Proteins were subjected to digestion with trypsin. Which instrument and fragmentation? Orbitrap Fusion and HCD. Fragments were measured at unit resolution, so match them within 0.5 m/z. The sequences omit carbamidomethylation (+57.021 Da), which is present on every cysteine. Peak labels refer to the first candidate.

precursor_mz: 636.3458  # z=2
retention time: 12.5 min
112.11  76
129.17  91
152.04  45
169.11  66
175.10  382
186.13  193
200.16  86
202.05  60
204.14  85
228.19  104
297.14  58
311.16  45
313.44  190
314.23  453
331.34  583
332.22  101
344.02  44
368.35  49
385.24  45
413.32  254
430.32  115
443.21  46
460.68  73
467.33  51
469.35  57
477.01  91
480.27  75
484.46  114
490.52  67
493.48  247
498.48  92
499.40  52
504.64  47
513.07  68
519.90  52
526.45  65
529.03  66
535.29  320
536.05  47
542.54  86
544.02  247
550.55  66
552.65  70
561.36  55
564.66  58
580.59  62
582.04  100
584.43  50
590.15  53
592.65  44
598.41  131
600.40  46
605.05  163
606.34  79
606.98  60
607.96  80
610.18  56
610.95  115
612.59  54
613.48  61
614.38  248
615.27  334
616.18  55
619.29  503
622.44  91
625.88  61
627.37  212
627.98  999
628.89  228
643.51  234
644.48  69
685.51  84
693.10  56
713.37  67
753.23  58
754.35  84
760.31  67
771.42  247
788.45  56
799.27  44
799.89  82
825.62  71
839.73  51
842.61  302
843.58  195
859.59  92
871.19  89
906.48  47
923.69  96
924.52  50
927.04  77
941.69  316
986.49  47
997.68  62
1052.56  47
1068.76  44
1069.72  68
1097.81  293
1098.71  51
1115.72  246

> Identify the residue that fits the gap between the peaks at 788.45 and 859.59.
It works out to 71.14, which fits alanine (A) (residue mass 71.04).

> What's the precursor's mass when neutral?
Taking the proton mass 1.00728 off the m/z and then multiplying by 2 gives 1270.677 Da.

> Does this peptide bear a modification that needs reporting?
No.

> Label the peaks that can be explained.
[(175.10, "y1 +R"), (331.34, "y2 +R"), (788.45, "y6"), (859.59, "y7 +A"), (430.32, "y7(2+)"), (544.02, "y9(2+) +QV"), (607.96, "y10(2+) +Q"), (186.13, "b2 +GQ"), (314.23, "b3 +Q"), (413.32, "b4 +V"), (484.46, "b5 +A"), (612.59, "b6 +Q"), (713.37, "b7 +T"), (941.69, "b9 +VE"), (1097.81, "b10 +R"), (313.44, "y2-H2O"), (643.51, "y5-NH3"), (771.42, "y6-NH3"), (1068.76, "y9-H2O"), (169.11, "b2-NH3"), (297.14, "b3-NH3"), (467.33, "b5-NH3"), (923.69, "b9-H2O"), (385.24, "a4"), (685.51, "a7"), (627.37, "parent-H2O(2+)"), (644.48, "y5-NH3+i"), (1098.71, "b10+i")]

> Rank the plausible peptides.
* GQQVAQTVERR [0.99]

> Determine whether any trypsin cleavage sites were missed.
After R10; 1 in total.

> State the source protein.
Apolipoprotein A1/A4/E (TK0001_0848, A0A2N9AJV8), residues 1787 to 1797; the same sequence is also encoded elsewhere (other genes: 1).

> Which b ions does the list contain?
b2, b3, b4, b5, b6, b7, b9 and b10.

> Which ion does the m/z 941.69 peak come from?
Peak m/z 941.69 -> b9: the first 9 residues (GQQVAQTVE), charge 1+.